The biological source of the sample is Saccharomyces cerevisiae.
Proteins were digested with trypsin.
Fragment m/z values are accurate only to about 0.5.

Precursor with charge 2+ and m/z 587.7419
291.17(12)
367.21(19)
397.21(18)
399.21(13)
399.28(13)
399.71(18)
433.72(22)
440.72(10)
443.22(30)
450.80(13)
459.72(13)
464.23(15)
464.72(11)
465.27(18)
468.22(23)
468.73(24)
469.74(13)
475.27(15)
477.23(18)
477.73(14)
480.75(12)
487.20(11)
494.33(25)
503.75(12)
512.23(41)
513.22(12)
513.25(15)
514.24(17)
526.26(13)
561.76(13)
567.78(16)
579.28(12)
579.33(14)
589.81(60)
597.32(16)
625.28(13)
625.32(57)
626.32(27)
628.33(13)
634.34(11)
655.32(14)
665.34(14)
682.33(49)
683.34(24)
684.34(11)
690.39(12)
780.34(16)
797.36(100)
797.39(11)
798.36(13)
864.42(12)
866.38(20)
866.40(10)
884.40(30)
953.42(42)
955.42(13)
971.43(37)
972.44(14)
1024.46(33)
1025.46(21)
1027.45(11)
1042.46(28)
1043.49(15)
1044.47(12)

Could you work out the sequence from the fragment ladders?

Precursor at m/z 587.7419 and 2+, hence neutral mass 1173.469 Da.

Reading from the N-terminal end, the b series starts at a proton (1.007):
b ion 397.21: +396.20 = a gap, not read here
b ion 512.23: +115.02 = D
b ion 625.32: +113.09 = L/I
b ion 682.33: +57.01 = G
b ion 797.36: +115.03 = D
b ion 884.40: +87.04 = S
b ion 971.43: +87.03 = S
b ion 1042.46: +71.03 = A
MH+ - H2O - last b ion: 114.01 = N

Partial sequence: [gap 396.20]DLGDSSAN. Mass does not tell L from I, so L stands for either.

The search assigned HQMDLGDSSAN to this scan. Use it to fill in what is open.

HQM weighs 396.158, for the gap of 396.20.
Total: 1173.472 Da calculated, 1173.469 Da from the precursor.

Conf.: 0.99
Explained peaks:
- 797.36: b7
- 625.32: b5
- 682.33: b6
- 953.42: b9-18
- 512.23: b4
- 971.43: b9
- 1024.46: b10-18
- 884.40: b8
- 1042.46: b10
- 626.32: b5 isotope
- 683.34: b6 isotope
- 866.38: b8-18
- 397.21: b3
- 780.34: b7-17
- 1043.49: b10 isotope
- 972.44: b9 isotope
- 665.34: b6-17
- 513.22: b4 isotope
- 291.17: y3